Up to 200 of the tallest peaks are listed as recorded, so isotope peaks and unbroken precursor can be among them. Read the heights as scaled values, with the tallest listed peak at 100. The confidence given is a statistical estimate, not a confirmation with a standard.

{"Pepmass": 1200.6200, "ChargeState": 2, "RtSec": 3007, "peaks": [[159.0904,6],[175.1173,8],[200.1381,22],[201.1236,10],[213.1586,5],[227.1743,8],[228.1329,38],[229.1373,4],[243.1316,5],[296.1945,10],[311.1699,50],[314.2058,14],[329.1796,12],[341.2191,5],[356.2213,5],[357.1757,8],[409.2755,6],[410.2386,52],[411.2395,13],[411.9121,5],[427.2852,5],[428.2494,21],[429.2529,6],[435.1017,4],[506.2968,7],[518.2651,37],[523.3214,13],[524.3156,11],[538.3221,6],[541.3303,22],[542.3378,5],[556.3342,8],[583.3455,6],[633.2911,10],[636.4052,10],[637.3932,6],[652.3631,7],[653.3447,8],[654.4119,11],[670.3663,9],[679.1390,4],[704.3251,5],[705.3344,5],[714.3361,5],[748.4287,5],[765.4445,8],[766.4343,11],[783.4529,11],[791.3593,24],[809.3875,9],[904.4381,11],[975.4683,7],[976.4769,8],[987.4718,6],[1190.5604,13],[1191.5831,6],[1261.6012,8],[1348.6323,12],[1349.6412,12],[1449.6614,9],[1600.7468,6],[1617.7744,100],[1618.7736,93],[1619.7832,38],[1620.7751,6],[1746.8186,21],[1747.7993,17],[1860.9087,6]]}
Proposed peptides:
1. NITVLLEPATSASQALSADSQQR | almost certain
Formula: C100H170N30O38 | Monoisotopic mass: 2399.2292 Da | Precursor mass error: -1.6 ppm | Bonds covered: 17 of 22 | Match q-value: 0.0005 | Neutral mass: 2399.225 Da | Residues whose order the peaks leave open: N1-I2, P8-A9, S13-Q14, S20-Q22
Peaks accounted for:
175.1173 → y1
200.1381 → a2
201.1236 → internal TV
213.1586 → internal VL
227.1743 → internal LL
228.1329 → b2
229.1373 → b2 isotope
243.1316 → internal LE
296.1945 → internal ITV-H2O
311.1699 → b3-H2O
314.2058 → internal ITV
329.1796 → b3
357.1757 → internal PATS
410.2386 → b4-H2O
411.2395 → b4-H2O isotope
427.2852 → internal ITVL
428.2494 → b4
429.2529 → b4 isotope
518.2651 → y4
523.3214 → b5-H2O
541.3303 → b5
542.3378 → b5 isotope
633.2911 → y5
636.4052 → b6-H2O
637.3932 → b6-NH3
654.4119 → b6
704.3251 → y6
765.4445 → b7-H2O
766.4343 → b7-NH3
783.4529 → b7
791.3593 → y7
809.3875 → y16(2+)
904.4381 → y8
975.4683 → y9
976.4769 → y9 isotope
1190.5604 → y11
1261.6012 → y12
1348.6323 → y13
1349.6412 → y13 isotope
1449.6614 → y14
1600.7468 → y16-NH3
1617.7744 → y16
1618.7736 → y16 isotope
1619.7832 → y16 2nd isotope
1620.7751 → y16 3rd isotope
1746.8186 → y17

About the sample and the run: Proteolytic enzyme: trypsin. Measured on Q Exactive HF-X.